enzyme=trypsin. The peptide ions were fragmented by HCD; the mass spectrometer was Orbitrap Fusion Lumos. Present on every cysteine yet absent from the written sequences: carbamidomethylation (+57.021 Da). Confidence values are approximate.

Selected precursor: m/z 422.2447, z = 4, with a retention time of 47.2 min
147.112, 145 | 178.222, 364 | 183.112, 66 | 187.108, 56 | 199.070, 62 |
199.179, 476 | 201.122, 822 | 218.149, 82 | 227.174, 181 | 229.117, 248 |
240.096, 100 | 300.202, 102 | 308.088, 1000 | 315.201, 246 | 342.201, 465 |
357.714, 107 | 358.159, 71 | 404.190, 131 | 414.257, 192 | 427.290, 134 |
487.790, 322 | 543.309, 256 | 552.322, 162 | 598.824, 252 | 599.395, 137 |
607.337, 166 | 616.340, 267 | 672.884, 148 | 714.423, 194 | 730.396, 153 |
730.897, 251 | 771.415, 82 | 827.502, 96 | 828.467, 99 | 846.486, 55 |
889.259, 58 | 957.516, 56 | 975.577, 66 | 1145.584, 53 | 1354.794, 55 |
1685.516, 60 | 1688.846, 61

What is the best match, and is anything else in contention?
1. LLDLEQFLDRKPAK 99%

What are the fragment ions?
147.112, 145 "y(1)" | 178.222, 364 "?" | 183.112, 66 "?" | 187.108, 56 "?" | 199.070, 62 "?" |
199.179, 476 "a(2)" | 201.122, 822 "y(2)-NH3" | 218.149, 82 "y(2)" | 227.174, 181 "b(2)" | 229.117, 248 "LD internal" |
240.096, 100 "?" | 300.202, 102 "y(5)^2" | 308.088, 1000 "?" | 315.201, 246 "y(3)" | 342.201, 465 "b(3)" |
357.714, 107 "y(6)^2" | 358.159, 71 "DLE internal" | 404.190, 131 "?" | 414.257, 192 "y(7)^2" | 427.290, 134 "?" |
487.790, 322 "y(8)^2" | 543.309, 256 "y(9)-NH3^2" | 552.322, 162 "?" | 598.824, 252 "?" | 599.395, 137 "y(5)" |
607.337, 166 "y(10)-H2O^2" | 616.340, 267 "y(10)^2" | 672.884, 148 "y(11)^2" | 714.423, 194 "y(6)" | 730.396, 153 "y(12)^2" |
730.897, 251 "y(12)^2 M+1" | 771.415, 82 "?" | 827.502, 96 "y(7)" | 828.467, 99 "?" | 846.486, 55 "?" |
889.259, 58 "?" | 957.516, 56 "?" | 975.577, 66 "?" | 1145.584, 53 "?" | 1354.794, 55 "?" |
1685.516, 60 "?" | 1688.846, 61 "?"

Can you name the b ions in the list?
b2 and b3.

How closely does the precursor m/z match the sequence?
Against the calculated m/z of 422.2451, the error is -0.9 ppm.